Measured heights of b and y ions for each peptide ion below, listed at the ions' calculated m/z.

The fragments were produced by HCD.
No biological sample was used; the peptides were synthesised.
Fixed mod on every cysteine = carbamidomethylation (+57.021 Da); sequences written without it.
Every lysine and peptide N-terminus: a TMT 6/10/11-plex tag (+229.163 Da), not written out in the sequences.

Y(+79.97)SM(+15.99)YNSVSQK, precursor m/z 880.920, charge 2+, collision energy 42
376.276   93% "y1"
473.200   65% "b1"
504.334   41% "y2"
560.232   49% "b2"
591.366   100% "y3"
690.435   25% "y4"
707.267   7% "b3"
777.467   31% "y5"
891.510   23% "y6"
1054.573   14% "y7"

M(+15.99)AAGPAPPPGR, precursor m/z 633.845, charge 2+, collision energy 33
175.119   36% "y1"
329.193   10% "y3"
377.206   35% "b1"
426.246   16% "y4"
448.243   26% "b2"
519.280   34% "b3"
523.299   74% "y5"
576.301   22% "b4"
691.389   30% "y7"
744.391   100% "b6"
748.410   49% "y8"
819.447   31% "y9"
890.484   66% "y10"
1092.571   8% "b10"

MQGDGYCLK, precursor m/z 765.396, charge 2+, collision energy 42
361.211   95% "b1"
376.276   100% "y1"
489.269   47% "b2"
489.360   37% "y2"
546.291   13% "b3"
649.390   38% "y3"
661.318   84% "b4"
718.339   28% "b5"
812.454   7% "y4"
869.475   38% "y5"
881.402   21% "b6"
984.502   5% "y6"
1041.433   18% "b7"
1154.517   3% "b8"
1169.582   4% "y8"

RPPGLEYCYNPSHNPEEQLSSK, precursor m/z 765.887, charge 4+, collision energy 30
375.745   2% "b5++"
376.276   22% "y1"
386.271   11% "b1"
440.266   12% "b6++"
463.308   35% "y2"
521.798   8% "b7++"
550.340   94% "y3"
573.814   14% "y8++"
600.961   15% "b13+++"
601.813   27% "b8++"
630.835   2% "y9++"
638.975   61% "b14+++"
663.424   45% "y4"
671.326   3% "b15+++"
683.345   27% "b9++"
699.365   6% "y10++"
714.341   15% "b16+++"
740.366   100% "b10++"
757.355   23% "b17+++"
788.893   9% "b11++"
791.482   28% "y5"
800.041   14% "b18+++"
832.409   66% "b12++"
837.736   5% "b19+++"
879.525   4% "b6"
892.425   6% "y21+++"
900.938   17% "b13++"
920.525   30% "y6"
957.960   36% "b14++"
1042.588   2% "b7"
1049.568   8% "y7"
1135.529   4% "b17++"
1146.620   75% "y8"
1199.558   3% "b18++"
1202.619   5% "b8"
1260.663   11% "y9"
1365.682   3% "b9"
1479.725   11% "b10"
1663.810   4% "b12"

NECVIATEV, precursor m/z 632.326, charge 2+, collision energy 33
118.086   3% "y1"
247.129   5% "y2"
344.213   2% "b1"
348.177   5% "y3"
419.214   1% "y4"
473.256   6% "b2"
633.286   34% "b3"
732.355   100% "b4"
845.439   44% "b5"
916.476   26% "b6"
1017.524   7% "b7"
1146.566   1% "b8"

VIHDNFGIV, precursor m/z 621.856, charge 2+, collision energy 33
231.170   2% "y2"
329.239   2% "b1"
347.708   10% "b4++"
404.729   37% "b5++"
442.323   5% "b2"
478.264   19% "b6++"
506.774   100% "b7++"
563.316   7% "b8++"
579.382   4% "b3"
694.409   4% "b4"
808.451   2% "b5"
1012.541   3% "b7"

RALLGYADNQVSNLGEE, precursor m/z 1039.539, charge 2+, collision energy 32
148.060   8% "y1"
277.103   5% "y2"
334.124   9% "y3"
386.271   11% "b1"
447.209   16% "y4"
457.308   5% "b2"
545.316   38% "b8++"
561.251   4% "y5"
570.393   11% "b3"
602.338   12% "b9++"
648.284   7% "y6"
666.367   69% "b10++"
683.477   17% "b4"
715.901   42% "b11++"
740.498   6% "b5"
747.352   2% "y7"
759.417   34% "b12++"
816.439   100% "b13++"
872.981   45% "b14++"
901.492   24% "b15++"
903.561   12% "b6"
966.013   27% "b16++"
974.598   7% "b7"
989.453   3% "y9"
1089.625   42% "b8"
1203.668   8% "b9"
1331.727   8% "b10"
1430.795   10% "b11"
1517.827   3% "b12"
1631.870   2% "b13"